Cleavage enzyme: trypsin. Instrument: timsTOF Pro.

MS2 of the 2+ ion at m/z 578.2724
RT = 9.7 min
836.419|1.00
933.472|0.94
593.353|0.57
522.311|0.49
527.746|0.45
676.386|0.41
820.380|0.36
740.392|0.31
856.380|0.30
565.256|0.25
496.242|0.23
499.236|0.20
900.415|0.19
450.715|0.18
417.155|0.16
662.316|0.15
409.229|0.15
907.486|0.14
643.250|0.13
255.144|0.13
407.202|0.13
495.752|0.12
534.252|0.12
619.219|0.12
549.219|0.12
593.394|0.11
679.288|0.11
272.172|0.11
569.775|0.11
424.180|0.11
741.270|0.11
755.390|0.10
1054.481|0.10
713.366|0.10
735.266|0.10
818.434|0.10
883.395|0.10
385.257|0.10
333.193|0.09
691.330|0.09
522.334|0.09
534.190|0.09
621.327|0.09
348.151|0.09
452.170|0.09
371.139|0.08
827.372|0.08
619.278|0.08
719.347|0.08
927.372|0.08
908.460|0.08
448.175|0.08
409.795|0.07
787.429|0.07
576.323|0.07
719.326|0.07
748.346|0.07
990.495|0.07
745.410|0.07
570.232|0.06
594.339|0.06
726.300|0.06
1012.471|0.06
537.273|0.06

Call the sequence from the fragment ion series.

Precursor record: m/z 578.2724 | charge 2+ | neutral mass 1154.530 Da.

The y-ion series, read from the C-terminus, with a start of 19.018 (water plus a proton):
y2 272.172: +253.154 = a gap consistent with P + R
y3 385.257: +113.085 = L/I
y4 522.311: +137.054 = H
y5 593.353: +71.042 = A
y6 740.392: +147.039 = M(+15.99)
y7 900.415: +160.023 = C(+57.02)
y9 1054.481: +154.066 = a gap consistent with G + P
From the last y ion up to MH+: 101.06 = T

That gives T<gap 154.066>C(+57.02)M(+15.99)AHL<gap 253.154>; these steps do not settle the rest. L = Leu or Ile.

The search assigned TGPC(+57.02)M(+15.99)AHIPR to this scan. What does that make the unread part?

- GP: calculated 154.074, observed 154.066
- PR: calculated 253.154, observed 253.154
The whole peptide comes to 1154.532 Da, against 1154.530 measured.

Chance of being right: 99%
Peak assignments: 272.172 [y2 +PR] | 385.257 [y3 +I] | 522.311 [y4 +H] | 593.353 [y5 +A] | 740.392 [y6 +M(+15.99)] | 900.415 [y7 +C(+57.02)] | 450.715 [y7^2] | 499.236 [y8^2 +P] | 1054.481 [y9 +G] | 527.746 [y9^2] | 255.144 [y2-17] | 576.323 [y5-17] | 676.386 [y6-64] | 836.419 [y7-64] | 883.395 [y7-17] | 933.472 [y8-64] | 990.495 [y9-64] | 495.752 [y9-64^2] | 570.232 [b6-64] | 820.380 [b8-64] | 726.300 [internal PC(+57.02)M(+15.99)AHI]